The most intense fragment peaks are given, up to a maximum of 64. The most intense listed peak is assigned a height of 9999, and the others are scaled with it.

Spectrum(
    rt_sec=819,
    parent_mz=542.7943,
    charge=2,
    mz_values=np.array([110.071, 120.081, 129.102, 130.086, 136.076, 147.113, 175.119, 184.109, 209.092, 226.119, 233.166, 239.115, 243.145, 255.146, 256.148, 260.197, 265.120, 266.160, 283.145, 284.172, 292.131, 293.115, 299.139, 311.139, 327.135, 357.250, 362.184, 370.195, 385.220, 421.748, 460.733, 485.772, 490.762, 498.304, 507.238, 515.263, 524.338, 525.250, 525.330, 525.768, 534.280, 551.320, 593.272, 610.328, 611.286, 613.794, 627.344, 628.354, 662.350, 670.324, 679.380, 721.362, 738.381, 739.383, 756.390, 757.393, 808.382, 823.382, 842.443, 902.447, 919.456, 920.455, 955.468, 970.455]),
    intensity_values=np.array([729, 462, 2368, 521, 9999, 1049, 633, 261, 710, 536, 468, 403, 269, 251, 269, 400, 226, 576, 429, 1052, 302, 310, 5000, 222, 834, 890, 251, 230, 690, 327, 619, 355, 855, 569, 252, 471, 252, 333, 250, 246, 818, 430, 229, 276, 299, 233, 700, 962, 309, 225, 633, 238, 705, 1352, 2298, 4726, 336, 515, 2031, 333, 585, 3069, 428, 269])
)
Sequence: NKYQYQLK (confidence 99%)
Mods: none; Formula: C50H77N13O14; Monoisotopic mass: 1083.5713 Da; Precursor error: +2.5 ppm; Intensity explained: 41%; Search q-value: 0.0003; Protein: Two component regulator three Y domain-containing protein (Celly_3254, F0RF55); Protein positions: 669-676
Assignments:
| m/z | ion |
|---|---|
| 147.113 | y1 |
| 260.197 | y2 |
| 551.320 | y4 |
| 679.380 | y5 |
| 842.443 | y6 |
| 485.772 | y7++ |
| 243.145 | b2 |
| 129.102 | y1-H2O |
| 130.086 | y1-NH3 |
| 662.350 | y5-NH3 |
| 226.119 | b2-NH3 |
| 920.455 | b7-H2O |
| 460.733 | b7-H2O++ |
| 534.280 | prec-NH3++ |
| 136.076 | Imm-Y |
Probable second peptide in the scan: YYEELTHK (2+), giving y2 284.172, b2 327.135, y3 385.220, y4 498.304, y5 627.344, y6 756.390, y7 919.456

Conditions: Organisms in this study: Cellulophaga lytica and Pseudosulfitobacter pseudonitzschiae. Enzymatic digestion was performed using trypsin. The instrument was Orbitrap Exploris 480, and the fragmentation method was HCD.